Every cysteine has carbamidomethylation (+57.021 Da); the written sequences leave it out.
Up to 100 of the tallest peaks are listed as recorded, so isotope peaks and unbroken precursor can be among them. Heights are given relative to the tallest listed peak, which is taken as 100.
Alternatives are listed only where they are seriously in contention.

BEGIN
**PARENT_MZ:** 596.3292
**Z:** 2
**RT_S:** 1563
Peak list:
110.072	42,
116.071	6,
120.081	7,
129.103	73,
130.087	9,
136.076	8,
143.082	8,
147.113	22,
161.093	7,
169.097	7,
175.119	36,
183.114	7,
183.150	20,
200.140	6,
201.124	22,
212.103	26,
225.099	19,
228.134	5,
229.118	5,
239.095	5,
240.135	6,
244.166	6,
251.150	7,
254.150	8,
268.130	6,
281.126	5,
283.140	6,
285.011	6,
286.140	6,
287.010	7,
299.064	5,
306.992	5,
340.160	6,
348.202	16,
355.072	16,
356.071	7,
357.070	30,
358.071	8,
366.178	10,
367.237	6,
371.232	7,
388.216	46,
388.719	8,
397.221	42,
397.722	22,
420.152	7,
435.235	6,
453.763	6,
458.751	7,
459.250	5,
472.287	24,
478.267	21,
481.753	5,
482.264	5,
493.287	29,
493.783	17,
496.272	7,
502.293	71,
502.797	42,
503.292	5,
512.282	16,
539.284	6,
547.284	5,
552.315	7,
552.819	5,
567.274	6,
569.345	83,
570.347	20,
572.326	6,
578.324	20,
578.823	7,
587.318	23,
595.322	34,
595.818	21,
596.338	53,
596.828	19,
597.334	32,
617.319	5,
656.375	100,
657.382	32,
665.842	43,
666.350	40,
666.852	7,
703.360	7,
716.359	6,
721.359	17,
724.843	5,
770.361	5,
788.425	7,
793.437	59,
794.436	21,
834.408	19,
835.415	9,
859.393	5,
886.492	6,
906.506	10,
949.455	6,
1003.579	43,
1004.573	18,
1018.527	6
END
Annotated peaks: y1 175.119 | y4 472.287 | y5 569.345 | y6 656.375 | y7 793.437 | y7++ 397.221 | y8 906.506 | y8++ 453.763 | y9 1003.579 | y9++ 502.293 | b3 286.140 | y5-NH3 552.315 | y7-H2O++ 388.216 | y9-H2O++ 493.287 | b3-H2O 268.130 | a2 161.093 | parent-H2O++ 587.318 | HS internal 225.099 | LH internal 251.150 | PLH internal 348.202 | PLHS internal 435.235 | immonium H 110.072 | y7-H2O++ M+1 388.719 | y7++ M+1 397.722 | y9++ M+1 502.797 | y5 M+1 570.347 | y6 M+1 657.382 | y7 M+1 794.436
Best match: STPLHSPSPIR
Certainty: 99%
Chemical formula: C52H86N16O16
Mass error: +2.6 ppm
Intensity explained: 48%
Source protein: BAG family molecular chaperone regulator 3 (BAG3, O95817)
Location: 284-294

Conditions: The sample was taken from Homo sapiens. Peptides were fragmented with HCD.